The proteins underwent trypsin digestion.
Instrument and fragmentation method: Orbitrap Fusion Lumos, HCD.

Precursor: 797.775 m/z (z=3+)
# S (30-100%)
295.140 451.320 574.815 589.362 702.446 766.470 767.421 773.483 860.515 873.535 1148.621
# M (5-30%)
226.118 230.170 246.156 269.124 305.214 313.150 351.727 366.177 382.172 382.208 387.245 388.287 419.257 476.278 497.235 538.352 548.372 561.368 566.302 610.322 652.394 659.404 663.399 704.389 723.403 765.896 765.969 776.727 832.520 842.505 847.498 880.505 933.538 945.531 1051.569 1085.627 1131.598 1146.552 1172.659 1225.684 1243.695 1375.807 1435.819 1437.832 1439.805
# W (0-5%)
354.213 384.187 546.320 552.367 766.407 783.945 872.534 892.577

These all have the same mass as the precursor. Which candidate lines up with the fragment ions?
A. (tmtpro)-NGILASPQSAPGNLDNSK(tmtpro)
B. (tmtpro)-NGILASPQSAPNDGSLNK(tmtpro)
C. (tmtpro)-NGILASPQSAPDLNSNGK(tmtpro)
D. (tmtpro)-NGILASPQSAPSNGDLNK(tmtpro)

It is A, (tmtpro)-NGILASPQSAPGNLDNSK(tmtpro). Matches (b and y ions) = 18 for A, 15 for B, 15 for C and 15 for D.

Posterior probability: 99%
Assignments: 226.118 (PQ internal); 269.124 (PGN internal); 295.140 (SPQ-H2O internal); 305.214 (intact tag); 313.150 (SPQ internal); 382.208 (PGNL internal); 384.187 (ASPQ internal); 419.257 (b1); 451.320 (y1); 476.278 (b2); 497.235 (PGNLD internal); 538.352 (y2); 561.368 (a3); 566.302 (y8-NH3++); 574.815 (y8++); 589.362 (b3); 652.394 (y3); 702.446 (b4); 766.407 (y12++); 767.421 (y4); 773.483 (b5); 832.520 (a6); 842.505 (b6-H2O); 860.515 (b6); 880.505 (y5); 1051.569 (y7); 1085.627 (b8); 1131.598 (y8-NH3); 1148.621 (y8); 1172.659 (b9); 1225.684 (b10-H2O); 1243.695 (b10)